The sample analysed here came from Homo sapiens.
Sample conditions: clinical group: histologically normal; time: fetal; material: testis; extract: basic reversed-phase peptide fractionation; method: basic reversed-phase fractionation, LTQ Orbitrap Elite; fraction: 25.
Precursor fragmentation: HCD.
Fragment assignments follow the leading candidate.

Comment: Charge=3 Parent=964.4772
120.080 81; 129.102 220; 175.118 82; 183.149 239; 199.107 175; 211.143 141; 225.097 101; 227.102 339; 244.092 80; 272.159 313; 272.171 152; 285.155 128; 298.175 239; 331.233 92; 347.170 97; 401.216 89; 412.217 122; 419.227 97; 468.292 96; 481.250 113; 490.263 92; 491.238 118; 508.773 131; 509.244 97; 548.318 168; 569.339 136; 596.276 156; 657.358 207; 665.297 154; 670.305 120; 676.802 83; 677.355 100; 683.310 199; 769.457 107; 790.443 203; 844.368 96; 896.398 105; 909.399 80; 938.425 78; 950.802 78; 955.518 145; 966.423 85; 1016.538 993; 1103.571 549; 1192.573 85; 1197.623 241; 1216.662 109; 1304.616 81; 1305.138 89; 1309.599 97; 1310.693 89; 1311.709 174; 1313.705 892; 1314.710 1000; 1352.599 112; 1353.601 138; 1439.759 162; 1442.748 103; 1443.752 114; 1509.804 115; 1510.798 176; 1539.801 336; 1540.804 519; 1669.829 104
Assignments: 129.102 is a1; 175.118 is y1; 183.149 is internal PL-28; 199.107 is internal PE-28; 211.143 is internal PL; 225.097 is internal SH; 227.102 is internal PE; 272.171 is y2; 285.155 is b2; 298.175 is internal PLS; 412.217 is internal PEGK; 481.250 is a4; 491.238 is b4-18; 508.773 is y8^2; 509.244 is b4; 548.318 is y4; 596.276 is b5; 657.358 is y11^2; 665.297 is b6-18; 670.305 is internal PEGKEE; 676.802 is b12^2; 677.355 is y5; 683.310 is b6; 790.443 is y6; 909.399 is b8; 938.425 is a9; 966.423 is b9; 1016.538 is y8; 1103.571 is y9; 1216.662 is y10; 1313.705 is y11; 1314.710 is y11 13C; 1352.599 is b12; 1353.601 is b12 13C; 1442.748 is y12; 1443.752 is y12 13C; 1539.801 is y13; 1540.804 is y13 13C
Suggested sequence: [Carbamyl]-LQSHSSPEGKEEPEPLSPELEYIPR [very strong, 99%]
Modifications: carbamylation on the N-terminus
Elemental formula: C126H195N33O45
Theoretical neutral mass: 2890.3985 Da
Matched intensity: 74%
Protein match: Probable thioesterase PNKD (PNKD, Q8N490)
Residues: 41-65
Organism: Homo sapiens
Precursor neutral mass: 2890.410 Da
Residues whose order the peaks leave open: L1-Q2, S3-H4, P7-E8, K10-E12, P18-E19, Y22-I23